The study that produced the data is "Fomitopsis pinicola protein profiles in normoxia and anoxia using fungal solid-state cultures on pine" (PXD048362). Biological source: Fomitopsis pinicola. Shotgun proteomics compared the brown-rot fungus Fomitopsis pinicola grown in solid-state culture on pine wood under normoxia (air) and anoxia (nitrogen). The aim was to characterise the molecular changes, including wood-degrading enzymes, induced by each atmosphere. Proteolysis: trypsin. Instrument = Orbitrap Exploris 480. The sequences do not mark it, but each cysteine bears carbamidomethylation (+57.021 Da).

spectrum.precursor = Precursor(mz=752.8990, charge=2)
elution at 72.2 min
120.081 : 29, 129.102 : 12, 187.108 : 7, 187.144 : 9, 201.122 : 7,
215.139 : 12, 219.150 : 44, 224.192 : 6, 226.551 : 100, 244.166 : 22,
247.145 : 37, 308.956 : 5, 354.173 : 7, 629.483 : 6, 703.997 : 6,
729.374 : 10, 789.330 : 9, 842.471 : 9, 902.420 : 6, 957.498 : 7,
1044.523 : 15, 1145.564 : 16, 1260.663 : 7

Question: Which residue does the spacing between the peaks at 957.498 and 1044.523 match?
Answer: Spacing 87.025 -> serine (S), residue mass 87.032.

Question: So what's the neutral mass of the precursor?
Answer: The neutral mass is 1503.783 Da, from (m/z − 1.00728) × 2.

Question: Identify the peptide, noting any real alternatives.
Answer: VFITSDLGEDALPK, 0.99

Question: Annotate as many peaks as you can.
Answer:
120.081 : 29 [immonium F], 129.102 : 12 [y1-H2O], 187.108 : 7 [?], 187.144 : 9 [int IT-CO], 201.122 : 7 [?],
215.139 : 12 [int IT], 219.150 : 44 [a2], 224.192 : 6 [?], 226.551 : 100 [?], 244.166 : 22 [y2],
247.145 : 37 [b2], 308.956 : 5 [?], 354.173 : 7 [?], 629.483 : 6 [?], 703.997 : 6 [?],
729.374 : 10 [y7], 789.330 : 9 [?], 842.471 : 9 [y8], 902.420 : 6 [?], 957.498 : 7 [y9],
1044.523 : 15 [y10], 1145.564 : 16 [y11], 1260.663 : 7 [?]